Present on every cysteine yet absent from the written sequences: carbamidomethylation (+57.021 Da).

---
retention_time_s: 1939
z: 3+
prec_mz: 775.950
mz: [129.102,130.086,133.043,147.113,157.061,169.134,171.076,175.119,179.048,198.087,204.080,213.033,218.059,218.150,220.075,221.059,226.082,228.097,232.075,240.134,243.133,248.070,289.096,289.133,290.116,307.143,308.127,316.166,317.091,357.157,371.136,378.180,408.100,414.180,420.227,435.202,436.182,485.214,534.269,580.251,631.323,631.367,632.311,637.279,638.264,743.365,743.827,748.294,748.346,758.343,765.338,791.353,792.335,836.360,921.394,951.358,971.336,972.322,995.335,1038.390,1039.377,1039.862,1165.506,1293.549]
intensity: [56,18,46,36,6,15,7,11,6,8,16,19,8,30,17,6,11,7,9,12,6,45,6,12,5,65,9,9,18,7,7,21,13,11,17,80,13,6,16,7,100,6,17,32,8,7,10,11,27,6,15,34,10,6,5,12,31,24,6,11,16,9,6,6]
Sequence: (carb)-CTSCKKCCCSCCPVGCAK [strong, 90%]
PTMs: carbamylation on the N-terminus | Elemental formula: C84H144N30O31S8 | Calculated mass: 2324.8379 Da | Residues the ladder does not order: C1-C11
Matched peaks: 631.323 is y6+, 435.202 is y4+, 129.102 is y1-H2O+, 133.043 is imm C(cam), 147.113 is y1+, 791.353 is y7+, 218.150 is y2+, 378.180 is y3+, 130.086 is y1-NH3+, 534.269 is y5+, 408.100 is internal CCS, 414.180 is internal CPVG, 316.166 is y6++, 357.157 is internal CPV, 289.096 is internal GCA, 485.214 is internal PVGCA

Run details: The sample analysed here came from Homo sapiens. Conditions of this sample: clinical group: histologically normal; time: fetal; material: liver; extract: basic reversed-phase peptide fractionation; method: basic reversed-phase fractionation, LTQ Orbitrap Elite; fraction: 05. Peptides were generated by digestion with trypsin. How were the ions fragmented? By HCD.